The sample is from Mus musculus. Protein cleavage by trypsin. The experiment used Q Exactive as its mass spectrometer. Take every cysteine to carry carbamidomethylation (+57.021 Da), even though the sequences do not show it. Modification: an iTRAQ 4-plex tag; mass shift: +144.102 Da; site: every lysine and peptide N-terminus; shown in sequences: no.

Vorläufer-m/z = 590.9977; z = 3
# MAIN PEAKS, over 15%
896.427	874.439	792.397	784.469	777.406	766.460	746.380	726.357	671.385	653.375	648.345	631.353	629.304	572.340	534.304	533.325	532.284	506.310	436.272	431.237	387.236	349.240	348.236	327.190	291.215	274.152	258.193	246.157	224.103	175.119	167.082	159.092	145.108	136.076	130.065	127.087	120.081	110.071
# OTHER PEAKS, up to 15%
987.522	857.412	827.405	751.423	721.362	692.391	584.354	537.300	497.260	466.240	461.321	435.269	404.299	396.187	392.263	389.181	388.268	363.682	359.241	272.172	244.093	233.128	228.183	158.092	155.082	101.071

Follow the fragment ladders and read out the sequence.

The precursor, m/z 590.9977 with charge state 3+, has neutral mass 1769.971 Da.

y series, C-terminal residue first, counted from water plus a proton (19.018):
y1 175.119: +156.101 = R
y2 246.157: +71.038 = A
y4 431.237: +185.080 = a gap, perhaps A + N, or G + Q
y5 532.284: +101.047 = T
y6 631.353: +99.069 = V
y7 746.380: +115.027 = D
y8 874.439: +128.059 = Q
y9 987.522: +113.083 = L/I
Spacing between the final y ion and MH+: 783.46 = an open gap

b series (read from the N-terminus; start 1.007, a proton):
b1 258.193: +257.186 = L/I with the terminal +144.10
b? 584.354: +326.161 = an open gap
b? 671.385: +87.031 = S
b? 784.469: +113.084 = L/I

Putting the steps together: L<326.161>SLLQDVT<185.080>AR. This is not a full sequence. L stands for leucine or isoleucine, which have the same mass.

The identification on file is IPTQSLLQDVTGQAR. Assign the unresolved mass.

Gap 326.161 -> PTQ (326.159)
Gap 185.080 -> GQ (185.080)
Total: 1769.976 Da calculated, 1769.971 Da from the precursor.

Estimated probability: 0.99
Explained peaks:
  175.119 y1
  246.157 y2
  431.237 y4
  532.284 y5
  631.353 y6
  746.380 y7
  874.439 y8
  987.522 y9
  258.193 b1
  584.354 b4
  671.385 b5
  784.469 b6
  158.092 y1-NH3
  857.412 y8-NH3
  653.375 b5-H2O
  766.460 b6-H2O
  101.071 imm. Q
  145.108 intact tag